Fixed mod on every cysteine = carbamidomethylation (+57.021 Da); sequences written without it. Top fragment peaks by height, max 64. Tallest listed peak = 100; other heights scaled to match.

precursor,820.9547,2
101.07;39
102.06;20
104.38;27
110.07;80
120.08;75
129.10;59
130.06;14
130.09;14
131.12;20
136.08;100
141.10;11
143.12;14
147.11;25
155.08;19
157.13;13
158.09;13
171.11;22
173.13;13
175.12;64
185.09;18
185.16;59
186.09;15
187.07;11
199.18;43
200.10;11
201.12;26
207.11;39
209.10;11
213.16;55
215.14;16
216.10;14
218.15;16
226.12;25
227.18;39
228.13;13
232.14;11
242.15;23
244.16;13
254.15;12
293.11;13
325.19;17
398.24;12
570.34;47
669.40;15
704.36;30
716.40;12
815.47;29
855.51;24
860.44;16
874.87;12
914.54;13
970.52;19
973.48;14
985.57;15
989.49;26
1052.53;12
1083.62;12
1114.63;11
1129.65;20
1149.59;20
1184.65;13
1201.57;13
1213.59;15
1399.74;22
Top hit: IQSQTLDSVVPANLR - very strong
Modifications: none; Molecular formula: C70H121N21O24; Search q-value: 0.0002; Source protein: ABC transporter, solute-binding protein (L490_2762, A0ABR4RJH4); Position in protein: 105-119; Observed mass: 1639.895 Da; Residues the ladder does not order: I1-Q2, S3-Q4, S8-V9, P11-L14
Explained peaks:
101.07;39 <imm. Q>
102.06;20 <?>
104.38;27 <?>
110.07;80 <?>
120.08;75 <?>
129.10;59 <?>
130.06;14 <?>
130.09;14 <?>
131.12;20 <?>
136.08;100 <?>
141.10;11 <?>
143.12;14 <?>
147.11;25 <?>
155.08;19 <?>
157.13;13 <?>
158.09;13 <y1-NH3+>
171.11;22 <?>
173.13;13 <?>
175.12;64 <y1+>
185.09;18 <?>
185.16;59 <?>
186.09;15 <?>
187.07;11 <?>
199.18;43 <?>
200.10;11 <?>
201.12;26 <?>
207.11;39 <?>
209.10;11 <?>
213.16;55 <?>
215.14;16 <?>
216.10;14 <?>
218.15;16 <?>
226.12;25 <?>
227.18;39 <?>
228.13;13 <?>
232.14;11 <?>
242.15;23 <b2+>
244.16;13 <?>
254.15;12 <?>
293.11;13 <?>
325.19;17 <?>
398.24;12 <?>
570.34;47 <y5+>
669.40;15 <y6+>
704.36;30 <?>
716.40;12 <?>
815.47;29 <?>
855.51;24 <y8+>
860.44;16 <?>
874.87;12 <?>
914.54;13 <?>
970.52;19 <y9+>
973.48;14 <?>
985.57;15 <?>
989.49;26 <?>
1052.53;12 <?>
1083.62;12 <y10+>
1114.63;11 <?>
1129.65;20 <?>
1149.59;20 <?>
1184.65;13 <y11+>
1201.57;13 <?>
1213.59;15 <?>
1399.74;22 <y13+>

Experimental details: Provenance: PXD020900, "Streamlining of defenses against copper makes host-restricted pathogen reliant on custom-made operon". Organism(s): Bordetella bronchiseptica. French press lysis; ultracentrifugation into soluble and insoluble fractions; short SDS-PAGE stacking, one gel slice per sample, in-gel trypsin digestion; nanoLC C18 500 mm, 170 min gradient; Q Exactive HCD top-15 DDA. The sample: material: cells; medium: Stainer-Scholte medium. Digestion was done with trypsin. Source instrument: Q Exactive.